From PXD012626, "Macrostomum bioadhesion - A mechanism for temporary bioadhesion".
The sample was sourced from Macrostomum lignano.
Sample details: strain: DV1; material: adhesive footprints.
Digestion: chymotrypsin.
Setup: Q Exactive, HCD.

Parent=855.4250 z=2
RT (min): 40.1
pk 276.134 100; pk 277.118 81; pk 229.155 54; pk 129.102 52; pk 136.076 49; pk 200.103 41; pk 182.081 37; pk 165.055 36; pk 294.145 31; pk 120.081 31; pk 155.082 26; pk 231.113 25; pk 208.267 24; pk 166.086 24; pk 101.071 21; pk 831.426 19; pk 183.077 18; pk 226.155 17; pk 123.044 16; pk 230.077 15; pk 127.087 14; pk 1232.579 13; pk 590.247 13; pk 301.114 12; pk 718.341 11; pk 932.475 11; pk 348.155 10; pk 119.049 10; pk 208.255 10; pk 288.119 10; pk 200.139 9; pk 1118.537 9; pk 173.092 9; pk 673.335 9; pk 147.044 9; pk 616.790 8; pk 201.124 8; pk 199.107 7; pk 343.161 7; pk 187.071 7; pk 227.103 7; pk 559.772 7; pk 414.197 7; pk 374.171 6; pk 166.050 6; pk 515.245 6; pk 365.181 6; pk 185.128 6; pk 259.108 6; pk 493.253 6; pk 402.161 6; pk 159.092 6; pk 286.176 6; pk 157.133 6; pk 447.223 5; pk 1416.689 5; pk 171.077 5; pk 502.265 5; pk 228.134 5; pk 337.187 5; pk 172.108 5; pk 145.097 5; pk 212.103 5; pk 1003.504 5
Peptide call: KPEFTDITADNLAQF
Probability correct: 99%
Mass error: +2.7 ppm
Matched intensity: 48%
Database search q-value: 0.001
Observed mass: 1708.835 Da
Explained peaks: 101.071 Q immonium, 120.081 F immonium, 166.086 y1, 226.155 b2, 276.134 y2-H2O, 277.118 y2-NH3, 286.176 internal-ITA, 288.119 internal-TAD, 294.145 y2, 301.114 internal-ADN, 337.187 b3-H2O, 343.161 internal-DNL, 348.155 y3-NH3, 365.181 y3, 374.171 internal-PEF, 402.161 internal-TADN, 414.197 internal-ADNL, 493.253 b9-H2O²⁺, 502.265 b4, 559.772 b10²⁺, 590.247 internal-PEFTD, 616.790 b11²⁺, 673.335 b12²⁺, 718.341 b6, 831.426 b7, 932.475 b8, 1003.504 b9, 1118.537 b10, 1232.579 b11, 1416.689 b13